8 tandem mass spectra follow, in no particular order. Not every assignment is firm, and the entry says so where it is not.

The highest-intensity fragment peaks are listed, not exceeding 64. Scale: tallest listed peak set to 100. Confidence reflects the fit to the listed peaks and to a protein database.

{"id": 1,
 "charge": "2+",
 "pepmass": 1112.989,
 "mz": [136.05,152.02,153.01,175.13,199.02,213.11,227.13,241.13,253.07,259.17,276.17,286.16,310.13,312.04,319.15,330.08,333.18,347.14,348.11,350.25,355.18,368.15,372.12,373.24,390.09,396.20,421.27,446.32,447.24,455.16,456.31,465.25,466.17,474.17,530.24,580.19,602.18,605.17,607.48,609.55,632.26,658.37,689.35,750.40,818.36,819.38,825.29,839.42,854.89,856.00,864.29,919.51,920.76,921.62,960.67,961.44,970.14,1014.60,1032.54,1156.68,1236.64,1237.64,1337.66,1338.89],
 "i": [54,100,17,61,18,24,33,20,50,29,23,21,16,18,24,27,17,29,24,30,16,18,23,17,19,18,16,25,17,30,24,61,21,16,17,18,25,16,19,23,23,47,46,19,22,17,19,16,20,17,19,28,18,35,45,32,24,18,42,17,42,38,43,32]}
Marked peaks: none
Best match: unknown

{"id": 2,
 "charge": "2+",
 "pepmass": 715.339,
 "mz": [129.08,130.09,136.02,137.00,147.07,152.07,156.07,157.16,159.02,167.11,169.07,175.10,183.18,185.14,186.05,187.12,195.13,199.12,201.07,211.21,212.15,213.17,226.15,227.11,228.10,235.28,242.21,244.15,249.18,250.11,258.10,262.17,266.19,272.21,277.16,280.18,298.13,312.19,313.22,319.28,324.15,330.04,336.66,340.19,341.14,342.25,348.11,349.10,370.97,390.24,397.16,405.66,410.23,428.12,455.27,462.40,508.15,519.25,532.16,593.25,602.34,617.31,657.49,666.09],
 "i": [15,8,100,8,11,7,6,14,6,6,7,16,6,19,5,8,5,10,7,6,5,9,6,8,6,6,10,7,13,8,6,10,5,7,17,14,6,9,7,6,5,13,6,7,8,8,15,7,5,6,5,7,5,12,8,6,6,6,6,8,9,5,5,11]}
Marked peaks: none
Best match: none found

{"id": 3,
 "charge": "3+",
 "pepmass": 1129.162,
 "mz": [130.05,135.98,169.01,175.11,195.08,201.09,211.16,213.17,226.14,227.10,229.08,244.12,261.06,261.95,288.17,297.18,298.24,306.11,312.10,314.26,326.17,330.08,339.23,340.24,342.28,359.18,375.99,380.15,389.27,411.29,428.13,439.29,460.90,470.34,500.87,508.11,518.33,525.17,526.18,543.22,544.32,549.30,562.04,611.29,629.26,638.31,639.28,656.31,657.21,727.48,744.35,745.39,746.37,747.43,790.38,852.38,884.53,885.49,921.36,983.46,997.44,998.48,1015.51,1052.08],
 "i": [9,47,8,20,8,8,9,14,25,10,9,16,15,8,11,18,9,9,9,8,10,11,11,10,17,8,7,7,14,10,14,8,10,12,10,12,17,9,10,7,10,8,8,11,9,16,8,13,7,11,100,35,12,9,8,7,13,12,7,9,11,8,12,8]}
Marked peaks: none
Best match: not identified

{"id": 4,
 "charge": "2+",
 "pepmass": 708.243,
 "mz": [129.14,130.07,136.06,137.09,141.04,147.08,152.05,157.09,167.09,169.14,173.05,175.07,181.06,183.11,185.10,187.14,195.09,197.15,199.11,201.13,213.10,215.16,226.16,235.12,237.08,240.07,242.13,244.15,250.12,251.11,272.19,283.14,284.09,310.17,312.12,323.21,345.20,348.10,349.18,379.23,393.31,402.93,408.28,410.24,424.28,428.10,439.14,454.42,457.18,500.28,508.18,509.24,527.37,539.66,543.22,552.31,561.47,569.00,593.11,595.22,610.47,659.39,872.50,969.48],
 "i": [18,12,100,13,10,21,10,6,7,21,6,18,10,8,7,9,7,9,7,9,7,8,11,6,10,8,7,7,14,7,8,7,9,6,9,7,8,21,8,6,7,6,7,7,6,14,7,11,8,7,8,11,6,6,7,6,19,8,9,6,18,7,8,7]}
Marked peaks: none
Best match: none found

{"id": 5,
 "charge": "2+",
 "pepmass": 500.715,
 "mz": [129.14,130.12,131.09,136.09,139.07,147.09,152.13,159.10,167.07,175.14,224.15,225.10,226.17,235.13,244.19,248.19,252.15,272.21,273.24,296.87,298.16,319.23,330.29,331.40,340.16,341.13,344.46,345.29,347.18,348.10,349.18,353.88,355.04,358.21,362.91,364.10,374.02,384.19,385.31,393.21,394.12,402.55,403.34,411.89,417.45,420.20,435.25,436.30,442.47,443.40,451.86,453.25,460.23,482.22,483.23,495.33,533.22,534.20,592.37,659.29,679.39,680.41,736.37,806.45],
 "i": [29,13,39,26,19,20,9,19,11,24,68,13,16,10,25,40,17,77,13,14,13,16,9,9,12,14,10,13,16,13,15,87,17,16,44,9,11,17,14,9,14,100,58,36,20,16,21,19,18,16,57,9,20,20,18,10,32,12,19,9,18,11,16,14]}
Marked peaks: 129.14 y1-H2O; 147.09 y1; 167.07 b2-H3PO4; 224.15 b3-H3PO4; 226.17 y2-H2O; 244.19 y2; 248.19 y4++; 296.87 y5++; 340.16 y3-H2O or y6++; 358.21 y3; 417.45 y8++; 451.86 precursor-H3PO4++; 495.33 y4; 592.37 y5; 659.29 b7-H3PO4; 679.39 y6; 736.37 y7
Best match: S(+79.97)PGSPHNPK
Probability correct: 99%

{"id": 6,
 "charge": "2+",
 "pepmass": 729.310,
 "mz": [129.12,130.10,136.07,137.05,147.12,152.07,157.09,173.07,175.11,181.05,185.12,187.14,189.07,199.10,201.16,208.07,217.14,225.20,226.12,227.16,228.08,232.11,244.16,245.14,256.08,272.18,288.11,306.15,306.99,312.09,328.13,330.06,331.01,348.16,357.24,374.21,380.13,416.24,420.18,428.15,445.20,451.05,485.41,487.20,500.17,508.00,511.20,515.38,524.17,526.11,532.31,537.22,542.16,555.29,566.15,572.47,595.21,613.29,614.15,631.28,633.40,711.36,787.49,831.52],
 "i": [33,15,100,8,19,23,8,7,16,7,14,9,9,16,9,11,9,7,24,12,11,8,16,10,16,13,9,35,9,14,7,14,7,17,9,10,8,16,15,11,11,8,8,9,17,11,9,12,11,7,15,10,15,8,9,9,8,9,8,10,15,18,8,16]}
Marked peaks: 129.12 y1-H2O; 147.12 y1; 189.07 a2; 199.10 b2-H2O; 217.14 b2; 328.13 b3-H2O; 357.24 y3-NH3; 374.21 y3; 445.20 y4; 532.31 y5; 633.40 y6; 831.52 y8
Best match: DTENS(+79.97)PTTSANLK
Probability correct: 98%

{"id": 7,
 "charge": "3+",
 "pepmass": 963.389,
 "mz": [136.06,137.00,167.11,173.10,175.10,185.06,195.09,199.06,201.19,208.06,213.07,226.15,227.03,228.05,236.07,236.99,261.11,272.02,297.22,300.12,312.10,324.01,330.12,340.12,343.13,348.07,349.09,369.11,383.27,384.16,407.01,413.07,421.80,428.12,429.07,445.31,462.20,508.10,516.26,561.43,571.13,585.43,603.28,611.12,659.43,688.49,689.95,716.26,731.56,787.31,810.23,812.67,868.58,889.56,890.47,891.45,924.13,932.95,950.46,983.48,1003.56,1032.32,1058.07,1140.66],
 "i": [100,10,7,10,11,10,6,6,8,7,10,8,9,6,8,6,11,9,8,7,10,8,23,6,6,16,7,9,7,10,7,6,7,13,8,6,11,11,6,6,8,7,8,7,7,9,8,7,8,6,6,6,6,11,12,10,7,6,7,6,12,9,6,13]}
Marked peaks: none
Best match: unassigned

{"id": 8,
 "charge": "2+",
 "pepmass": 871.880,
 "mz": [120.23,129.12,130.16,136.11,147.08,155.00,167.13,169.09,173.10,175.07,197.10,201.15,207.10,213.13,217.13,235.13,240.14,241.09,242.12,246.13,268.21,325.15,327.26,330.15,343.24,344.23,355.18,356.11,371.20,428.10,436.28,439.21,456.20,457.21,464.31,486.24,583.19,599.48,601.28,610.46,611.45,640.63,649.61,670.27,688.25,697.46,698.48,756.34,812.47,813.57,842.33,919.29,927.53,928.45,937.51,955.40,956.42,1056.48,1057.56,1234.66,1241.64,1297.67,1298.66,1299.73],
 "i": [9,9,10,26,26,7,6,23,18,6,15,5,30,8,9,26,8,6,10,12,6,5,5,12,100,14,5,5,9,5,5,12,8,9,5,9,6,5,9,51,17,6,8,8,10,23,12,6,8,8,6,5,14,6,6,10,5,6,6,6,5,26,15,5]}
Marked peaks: 129.12 y1-H2O; 130.16 y1-NH3; 147.08 y1; 207.10 a2; 217.13 b2-H2O; 235.13 b2; 246.13 y2; 325.15 y3-H2O; 330.15 b3-H2O; 343.24 y3; 456.20 y4; 464.31 y9++; 610.46 y6; 611.45 y6 13C; 670.27 b6-NH3 or y12++; 697.46 y7; 812.47 y8; 927.53 y9; 928.45 y9 13C; 1056.48 y10; 1297.67 y13-H3PO4; 1298.66 y13-H3PO4 13C
Best match: FSIGS(+79.97)DEDDSPGLPVK
Probability correct: 90%
Lower-ranked matches: FS(+79.97)IGSDEDDSPGLPVK, 10%

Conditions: The sample was sourced from Mus musculus. The instrument used was Orbitrap Fusion Lumos. MS2 resolution: low (0.5 m/z tolerance).